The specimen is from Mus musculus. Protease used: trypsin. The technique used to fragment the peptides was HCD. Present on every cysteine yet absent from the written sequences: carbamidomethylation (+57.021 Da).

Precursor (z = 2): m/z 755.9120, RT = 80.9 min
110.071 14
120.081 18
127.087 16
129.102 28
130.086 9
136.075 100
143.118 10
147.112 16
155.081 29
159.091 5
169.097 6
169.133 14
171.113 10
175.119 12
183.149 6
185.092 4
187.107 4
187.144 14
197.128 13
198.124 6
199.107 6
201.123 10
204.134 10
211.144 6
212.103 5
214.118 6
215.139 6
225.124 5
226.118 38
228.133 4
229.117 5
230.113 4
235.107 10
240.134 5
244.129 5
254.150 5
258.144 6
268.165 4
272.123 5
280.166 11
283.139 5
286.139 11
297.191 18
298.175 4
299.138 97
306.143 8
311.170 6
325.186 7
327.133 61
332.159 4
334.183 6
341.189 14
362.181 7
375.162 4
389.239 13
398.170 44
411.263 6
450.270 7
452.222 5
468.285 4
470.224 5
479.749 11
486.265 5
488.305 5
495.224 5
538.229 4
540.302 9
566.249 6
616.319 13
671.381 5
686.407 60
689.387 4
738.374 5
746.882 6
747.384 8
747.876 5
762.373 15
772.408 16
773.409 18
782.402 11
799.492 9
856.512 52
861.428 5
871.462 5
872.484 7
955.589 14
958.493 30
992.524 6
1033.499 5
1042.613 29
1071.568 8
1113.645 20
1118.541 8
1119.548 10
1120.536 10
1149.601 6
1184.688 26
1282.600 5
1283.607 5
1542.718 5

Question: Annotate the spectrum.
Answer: 147.112 is y1; 389.239 is y3; 488.305 is y4; 686.407 is y6; 799.492 is y7; 856.512 is y8; 955.589 is y9; 1042.613 is y10; 1113.645 is y11; 1184.688 is y12; 327.133 is b2; 398.170 is b3; 129.102 is y1-H2O; 130.086 is y1-NH3; 258.144 is y2-H2O; 538.229 is b5-H2O; 299.138 is a2; 143.118 is int(GL-CO); 169.097 is int(SV-H2O); 171.113 is int(GL); 183.149 is int(LP-CO); 187.107 is int(SV); 199.107 is int(PT); 201.123 is int(TV); 211.144 is int(LP); 212.103 is int(AAS-H2O); 226.118 is int(SVG-H2O); 230.113 is int(AAS); 235.107 is int(YA); 244.129 is int(SVG); 268.165 is int(GLP); 280.166 is int(PTV-H2O); 298.175 is int(PTV); 306.143 is int(YAA); 540.302 is int(PTVLE); 136.075 is imm Y

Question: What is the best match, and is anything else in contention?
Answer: YYAASVGLPTVLEK (0.99)

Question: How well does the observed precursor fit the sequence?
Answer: Calculated m/z: 755.9112; error: +1.0 ppm.

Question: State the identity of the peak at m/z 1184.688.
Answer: Ion: y12. m/z: 1184.688. Corresponds to the last 12 residues (AASVGLPTVLEK), charge 1+.

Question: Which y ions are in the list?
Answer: y1, y3, y4, y6, y7, y8, y9, y10, y11 and y12.